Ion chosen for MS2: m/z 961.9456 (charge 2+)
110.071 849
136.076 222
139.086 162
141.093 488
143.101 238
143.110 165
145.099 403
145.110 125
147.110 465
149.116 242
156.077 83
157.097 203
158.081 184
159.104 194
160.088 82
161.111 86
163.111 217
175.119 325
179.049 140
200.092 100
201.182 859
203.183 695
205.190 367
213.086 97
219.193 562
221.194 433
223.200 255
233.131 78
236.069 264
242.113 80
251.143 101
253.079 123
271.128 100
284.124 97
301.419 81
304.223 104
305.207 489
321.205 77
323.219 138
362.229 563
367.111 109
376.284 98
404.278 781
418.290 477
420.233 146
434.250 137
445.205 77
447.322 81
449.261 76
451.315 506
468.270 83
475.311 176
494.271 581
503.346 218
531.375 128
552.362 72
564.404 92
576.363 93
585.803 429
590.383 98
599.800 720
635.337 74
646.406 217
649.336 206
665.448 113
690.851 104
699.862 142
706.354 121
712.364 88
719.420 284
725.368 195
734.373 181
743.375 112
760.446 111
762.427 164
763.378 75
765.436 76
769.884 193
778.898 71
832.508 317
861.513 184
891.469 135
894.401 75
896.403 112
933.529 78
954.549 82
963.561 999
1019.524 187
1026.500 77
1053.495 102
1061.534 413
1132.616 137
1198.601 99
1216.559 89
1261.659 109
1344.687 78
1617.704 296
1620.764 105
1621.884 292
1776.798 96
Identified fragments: y1 at 179.049; y2 at 236.069; y3 at 367.111; b1 at 418.290; b2 at 531.375; b3 at 646.406; b4 at 760.446; b7 at 1061.534; b8 at 1198.601; b8(2+) at 599.800; b9(2+) at 649.336; b10(2+) at 699.862; b11(2+) at 743.375; b12(2+) at 778.898; b10-H2O(2+) at 690.851; b11-H2O(2+) at 734.373; b12-H2O(2+) at 769.884; H immonium at 110.071
Suggested sequence: (itraq8)-LLDNEGDHVTSAMGC(cam)
P(correct): 99%
Modified residues: an iTRAQ 8-plex tag on the N-terminus and carbamidomethylation on C15; Chemical formula: C71[13C]7H127N22[15N]O29S2; Intensity explained: 20%; Bond coverage: 12 of 14; Neutral mass: 1921.877 Da; Specificity: one end was not made by the enzyme; Order not shown by the fragments: E5-D7

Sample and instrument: Biological source: Penaeus vannamei. Conditions of this sample: material: hepatopancreas; treatment: white spot syndrome virus infection; time: 12 h post infection. Protease for the digest: trypsin. The data come from Q Exactive HF.